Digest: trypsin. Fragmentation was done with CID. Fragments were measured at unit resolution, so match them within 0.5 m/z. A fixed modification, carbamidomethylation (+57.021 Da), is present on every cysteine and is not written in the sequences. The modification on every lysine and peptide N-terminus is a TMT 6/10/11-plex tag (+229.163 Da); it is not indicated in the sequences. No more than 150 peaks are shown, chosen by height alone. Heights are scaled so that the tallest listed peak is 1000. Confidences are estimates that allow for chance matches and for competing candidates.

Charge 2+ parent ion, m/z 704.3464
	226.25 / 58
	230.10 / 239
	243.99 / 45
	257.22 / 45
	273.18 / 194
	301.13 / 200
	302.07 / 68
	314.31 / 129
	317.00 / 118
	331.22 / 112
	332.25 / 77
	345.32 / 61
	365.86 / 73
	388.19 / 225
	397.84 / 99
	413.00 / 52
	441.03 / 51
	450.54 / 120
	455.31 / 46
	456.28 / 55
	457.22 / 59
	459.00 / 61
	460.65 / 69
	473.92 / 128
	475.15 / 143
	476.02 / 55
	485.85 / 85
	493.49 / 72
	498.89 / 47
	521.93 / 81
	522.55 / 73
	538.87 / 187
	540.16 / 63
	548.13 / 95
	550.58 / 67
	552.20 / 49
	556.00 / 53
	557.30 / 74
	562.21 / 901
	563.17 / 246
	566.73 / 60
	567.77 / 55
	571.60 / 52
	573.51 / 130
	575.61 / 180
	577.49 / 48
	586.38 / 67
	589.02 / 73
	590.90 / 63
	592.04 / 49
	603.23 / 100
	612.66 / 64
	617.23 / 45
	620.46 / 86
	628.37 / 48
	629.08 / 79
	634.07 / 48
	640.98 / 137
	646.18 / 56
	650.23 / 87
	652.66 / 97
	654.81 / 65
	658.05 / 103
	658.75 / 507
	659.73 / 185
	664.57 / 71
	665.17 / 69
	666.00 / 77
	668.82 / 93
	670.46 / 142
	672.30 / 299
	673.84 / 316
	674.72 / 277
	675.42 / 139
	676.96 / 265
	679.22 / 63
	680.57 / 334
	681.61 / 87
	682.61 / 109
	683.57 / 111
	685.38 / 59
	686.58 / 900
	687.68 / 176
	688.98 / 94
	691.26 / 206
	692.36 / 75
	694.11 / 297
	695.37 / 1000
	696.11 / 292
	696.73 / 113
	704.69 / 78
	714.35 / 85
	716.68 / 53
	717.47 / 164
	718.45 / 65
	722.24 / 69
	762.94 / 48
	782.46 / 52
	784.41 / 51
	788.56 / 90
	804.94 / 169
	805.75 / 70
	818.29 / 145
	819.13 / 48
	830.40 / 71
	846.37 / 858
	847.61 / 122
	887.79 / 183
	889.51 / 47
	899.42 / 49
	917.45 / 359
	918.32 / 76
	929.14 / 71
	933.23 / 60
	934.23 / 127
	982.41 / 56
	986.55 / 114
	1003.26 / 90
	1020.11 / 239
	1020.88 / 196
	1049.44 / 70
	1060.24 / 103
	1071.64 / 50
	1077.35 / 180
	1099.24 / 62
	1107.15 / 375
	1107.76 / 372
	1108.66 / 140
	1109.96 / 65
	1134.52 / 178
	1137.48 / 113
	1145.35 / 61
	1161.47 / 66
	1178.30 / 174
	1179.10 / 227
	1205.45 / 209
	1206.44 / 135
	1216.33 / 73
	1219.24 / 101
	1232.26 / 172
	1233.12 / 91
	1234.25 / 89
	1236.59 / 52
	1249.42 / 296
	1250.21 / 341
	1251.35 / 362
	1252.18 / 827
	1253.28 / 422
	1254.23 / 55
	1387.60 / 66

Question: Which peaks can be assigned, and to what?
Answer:
331.22 y3
562.21 y5
691.26 y6
301.13 b1
388.19 b2
475.15 b3
603.23 b4
717.47 b5
846.37 b6
917.45 b7
1077.35 b8
1134.52 b9
457.22 b3-H2O
586.38 b4-NH3
899.42 b7-H2O
273.18 a1
1049.44 a8
695.37 precursor-H2O^2
476.02 b3+i
563.17 y5+i
692.36 y6+i
718.45 b5+i
918.32 b7+i

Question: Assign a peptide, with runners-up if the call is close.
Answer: ASSQNEACGVR
ID confidence: confident
Competing matches: -

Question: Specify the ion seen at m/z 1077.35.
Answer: m/z 1077.35 is identified as b8, representing the first 8 residues (ASSQNEAC), charge 1+.